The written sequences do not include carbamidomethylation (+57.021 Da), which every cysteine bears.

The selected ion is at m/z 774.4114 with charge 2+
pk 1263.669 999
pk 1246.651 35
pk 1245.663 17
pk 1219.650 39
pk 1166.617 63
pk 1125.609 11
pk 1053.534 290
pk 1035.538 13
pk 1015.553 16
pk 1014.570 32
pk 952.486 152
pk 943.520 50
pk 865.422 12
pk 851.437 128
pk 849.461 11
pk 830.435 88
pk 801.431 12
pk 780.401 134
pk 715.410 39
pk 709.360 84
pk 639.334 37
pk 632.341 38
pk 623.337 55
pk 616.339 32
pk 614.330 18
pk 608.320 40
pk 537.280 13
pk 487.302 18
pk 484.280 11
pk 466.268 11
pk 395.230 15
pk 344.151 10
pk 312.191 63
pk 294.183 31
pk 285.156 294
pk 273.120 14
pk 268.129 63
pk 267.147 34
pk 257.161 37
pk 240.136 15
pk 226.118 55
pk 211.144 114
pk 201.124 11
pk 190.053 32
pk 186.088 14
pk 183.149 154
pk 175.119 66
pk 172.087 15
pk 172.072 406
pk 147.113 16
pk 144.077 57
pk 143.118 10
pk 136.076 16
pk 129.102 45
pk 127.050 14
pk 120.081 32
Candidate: NGIPLTTAATANFTR (confident, 99%)
Mods: none
Calculated monoisotopic mass: 1546.8104 Da
Mass error: -1.4 ppm
Organism: Solanum lycopersicum
Neutral mass: 1546.808 Da
Order not fixed by the main ion series: N1-G2, N12-T14
Interpreted peaks:
y1	175.12
y4	537.28
y5	608.32
y6	709.36
y7	780.40
y8	851.44
y9	952.49
y10	1053.53
y11	1166.62
y12	1263.67
y12(2+)	632.34
b2	172.07
b3	285.16
y12-H2O	1245.66
y12-NH3	1246.65
y12-H2O(2+)	623.34
b3-H2O	267.15
b3-NH3	268.13
a2	144.08
a3	257.16
int IP-CO	183.15
int AN	186.09
int IP	211.14
int PLT-H2O	294.18
int PLT	312.19
int PLTTA	484.28
imm F	120.08

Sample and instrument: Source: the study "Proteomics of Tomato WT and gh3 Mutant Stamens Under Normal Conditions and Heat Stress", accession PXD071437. Derived from Solanum lycopersicum. Sample details: strain: Micro-Tom; material: stamens from 10 mm floral buds. Enzymatic digestion was performed using trypsin. The peptides were measured on Q Exactive.